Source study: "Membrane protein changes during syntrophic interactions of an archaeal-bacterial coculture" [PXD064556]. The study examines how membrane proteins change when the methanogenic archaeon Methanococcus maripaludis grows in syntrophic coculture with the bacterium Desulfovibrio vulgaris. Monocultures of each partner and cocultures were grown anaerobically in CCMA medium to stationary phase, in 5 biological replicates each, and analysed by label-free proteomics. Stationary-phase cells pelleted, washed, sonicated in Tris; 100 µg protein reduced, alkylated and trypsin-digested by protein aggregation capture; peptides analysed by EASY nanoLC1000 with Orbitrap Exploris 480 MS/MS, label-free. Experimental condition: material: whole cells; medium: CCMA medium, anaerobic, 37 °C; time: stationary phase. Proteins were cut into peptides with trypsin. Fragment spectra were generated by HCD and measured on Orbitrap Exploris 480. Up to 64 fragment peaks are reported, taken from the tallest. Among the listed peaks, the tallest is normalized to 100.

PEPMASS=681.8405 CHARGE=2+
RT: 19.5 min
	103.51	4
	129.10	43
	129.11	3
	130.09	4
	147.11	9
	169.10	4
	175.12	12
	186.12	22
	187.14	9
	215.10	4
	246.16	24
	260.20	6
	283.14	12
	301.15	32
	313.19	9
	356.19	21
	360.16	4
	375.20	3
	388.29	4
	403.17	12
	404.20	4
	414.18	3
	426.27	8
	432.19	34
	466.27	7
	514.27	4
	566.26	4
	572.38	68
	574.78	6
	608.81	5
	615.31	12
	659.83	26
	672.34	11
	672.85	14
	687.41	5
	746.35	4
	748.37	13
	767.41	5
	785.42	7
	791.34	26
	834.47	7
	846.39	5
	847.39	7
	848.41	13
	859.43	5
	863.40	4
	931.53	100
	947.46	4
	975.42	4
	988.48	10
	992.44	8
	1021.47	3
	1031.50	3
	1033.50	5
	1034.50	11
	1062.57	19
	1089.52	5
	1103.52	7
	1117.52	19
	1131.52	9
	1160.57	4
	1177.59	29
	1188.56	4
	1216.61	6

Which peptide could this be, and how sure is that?
TIREDMLEEAR
Match confidence: 99%

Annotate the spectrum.
129.11: imm R
175.12: y1
187.14: a2
246.16: y2
375.20: y3
566.26: y9-NH3++
574.78: y9++
615.31: b5
746.35: b6
748.37: y6
859.43: b7
863.40: y7
975.42: y8-NH3
988.48: b8
992.44: y8
1117.52: b9
1131.52: y9-NH3
1160.57: a10
1188.56: b10
Apparently also in the isolation window: GKDMPFDPSKIK, charge 2, m/z 681.86; its peaks: y1 147.11, b2 186.12, y2 260.20, b3 301.15, y3 388.29, b4 432.19, y5 572.38, y6 687.41, b7 791.34, y8 931.53, y9 1062.57, b10 1103.52, y10 1177.59, b11 1216.61